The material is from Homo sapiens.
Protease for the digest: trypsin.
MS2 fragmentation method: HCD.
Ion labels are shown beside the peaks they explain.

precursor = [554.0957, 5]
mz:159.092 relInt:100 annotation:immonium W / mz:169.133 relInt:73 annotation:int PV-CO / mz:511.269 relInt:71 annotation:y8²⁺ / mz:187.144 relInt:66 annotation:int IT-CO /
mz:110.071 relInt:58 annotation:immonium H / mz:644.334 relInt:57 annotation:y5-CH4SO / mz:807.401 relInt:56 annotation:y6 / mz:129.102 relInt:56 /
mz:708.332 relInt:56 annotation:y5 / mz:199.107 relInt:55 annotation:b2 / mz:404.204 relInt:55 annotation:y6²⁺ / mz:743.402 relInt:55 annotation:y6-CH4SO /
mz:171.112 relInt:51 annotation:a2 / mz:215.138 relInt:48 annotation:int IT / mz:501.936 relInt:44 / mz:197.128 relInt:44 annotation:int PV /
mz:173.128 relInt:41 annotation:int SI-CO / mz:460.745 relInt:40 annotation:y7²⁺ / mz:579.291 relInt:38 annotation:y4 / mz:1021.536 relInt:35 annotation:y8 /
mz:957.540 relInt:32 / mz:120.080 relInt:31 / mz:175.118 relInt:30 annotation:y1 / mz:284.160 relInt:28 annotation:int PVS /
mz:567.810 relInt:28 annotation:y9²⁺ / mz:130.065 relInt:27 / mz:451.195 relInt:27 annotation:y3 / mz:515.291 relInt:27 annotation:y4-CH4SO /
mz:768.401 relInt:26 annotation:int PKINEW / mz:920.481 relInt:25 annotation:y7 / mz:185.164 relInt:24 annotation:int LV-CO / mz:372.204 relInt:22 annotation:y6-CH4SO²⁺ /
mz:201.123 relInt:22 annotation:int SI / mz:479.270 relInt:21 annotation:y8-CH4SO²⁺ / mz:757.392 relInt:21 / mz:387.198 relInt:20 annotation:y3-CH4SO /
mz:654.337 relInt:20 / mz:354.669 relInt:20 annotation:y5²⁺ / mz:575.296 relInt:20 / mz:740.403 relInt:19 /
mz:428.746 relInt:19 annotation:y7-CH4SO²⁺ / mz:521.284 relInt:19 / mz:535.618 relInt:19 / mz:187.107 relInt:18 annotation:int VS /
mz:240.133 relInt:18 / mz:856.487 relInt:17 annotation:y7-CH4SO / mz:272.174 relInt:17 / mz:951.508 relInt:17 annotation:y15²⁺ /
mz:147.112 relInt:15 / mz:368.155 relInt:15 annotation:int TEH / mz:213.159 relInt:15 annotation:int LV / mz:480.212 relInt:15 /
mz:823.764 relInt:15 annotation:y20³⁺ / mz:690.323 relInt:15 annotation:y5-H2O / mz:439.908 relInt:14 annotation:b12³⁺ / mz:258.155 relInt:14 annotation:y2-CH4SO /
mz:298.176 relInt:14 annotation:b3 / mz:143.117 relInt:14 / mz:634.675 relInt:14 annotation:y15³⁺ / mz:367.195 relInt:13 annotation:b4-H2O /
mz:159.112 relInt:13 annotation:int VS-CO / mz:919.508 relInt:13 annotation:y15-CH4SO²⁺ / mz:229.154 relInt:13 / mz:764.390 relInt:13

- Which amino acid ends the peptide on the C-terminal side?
  R (arginine).

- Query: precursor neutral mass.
  2765.442 Da. Working: subtract the proton mass 1.00728 from the m/z, then multiply by 5.

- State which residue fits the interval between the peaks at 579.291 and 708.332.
  Observed difference: 129.041. Matching residue: glutamate (E). Residue mass: 129.043.

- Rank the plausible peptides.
  TPVSITEHPKINEWLTLVEKEM[+15.9949]R
Est. probability: 0.99
Competing matches: -